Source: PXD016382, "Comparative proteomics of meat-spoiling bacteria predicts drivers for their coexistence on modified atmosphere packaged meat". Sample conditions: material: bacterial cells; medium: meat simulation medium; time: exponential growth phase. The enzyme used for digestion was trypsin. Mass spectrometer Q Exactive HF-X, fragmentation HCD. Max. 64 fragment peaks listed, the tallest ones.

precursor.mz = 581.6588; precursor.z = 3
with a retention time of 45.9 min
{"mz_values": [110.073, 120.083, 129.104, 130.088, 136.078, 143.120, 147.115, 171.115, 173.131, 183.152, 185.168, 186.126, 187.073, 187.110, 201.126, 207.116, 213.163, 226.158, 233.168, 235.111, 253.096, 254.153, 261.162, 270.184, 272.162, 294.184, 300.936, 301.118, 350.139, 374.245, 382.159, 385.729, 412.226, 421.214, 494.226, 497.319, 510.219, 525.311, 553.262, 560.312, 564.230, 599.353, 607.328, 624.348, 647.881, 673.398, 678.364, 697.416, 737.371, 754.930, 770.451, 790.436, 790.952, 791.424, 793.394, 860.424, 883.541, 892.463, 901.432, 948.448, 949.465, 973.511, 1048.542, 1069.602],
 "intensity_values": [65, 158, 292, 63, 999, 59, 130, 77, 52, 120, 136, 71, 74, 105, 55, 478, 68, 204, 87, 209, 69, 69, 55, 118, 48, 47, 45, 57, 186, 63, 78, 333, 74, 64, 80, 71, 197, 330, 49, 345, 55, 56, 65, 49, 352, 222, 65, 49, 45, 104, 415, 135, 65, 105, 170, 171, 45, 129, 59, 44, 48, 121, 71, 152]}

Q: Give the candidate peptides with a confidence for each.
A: {"YADVPKGELPLGENLK": 0.99}

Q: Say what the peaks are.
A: {"y1-H2O+": 129.104, "y1-NH3+": 130.088, "immonium Y": 136.078, "int LG-CO": 143.120, "y1+": 147.115, "int LG": 171.115, "int KG": 186.126, "int AD": 187.073, "a2+": 207.116, "int PK": 226.158, "b2+": 235.111, "int GEN": 301.118, "b3+": 350.139, "y3+": 374.245, "y7++": 385.729, "int PKGE": 412.226, "int PKGEL": 525.311, "y5+": 560.312, "y11++": 599.353, "y12++": 647.881, "y6+": 673.398, "y13++": 697.416, "y14++": 754.930, "y7+": 770.451, "b8+": 860.424, "y8+": 883.541, "b9+": 973.511, "y10+": 1069.602}

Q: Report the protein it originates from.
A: 2,3-bisphosphoglycerate-dependent phosphoglycerate mutase (gpmA, A0AB35G0W1, Leuconostoc gelidum), residues 145 to 160 (not unique: other genes encoding it, 1).

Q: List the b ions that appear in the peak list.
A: b2, b3, b8 and b9.

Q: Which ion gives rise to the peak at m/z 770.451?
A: That's y7+ at m/z 770.451, in other words the last 7 residues (PLGENLK), charge 1+.

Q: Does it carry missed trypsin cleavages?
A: After K6; 1 in total.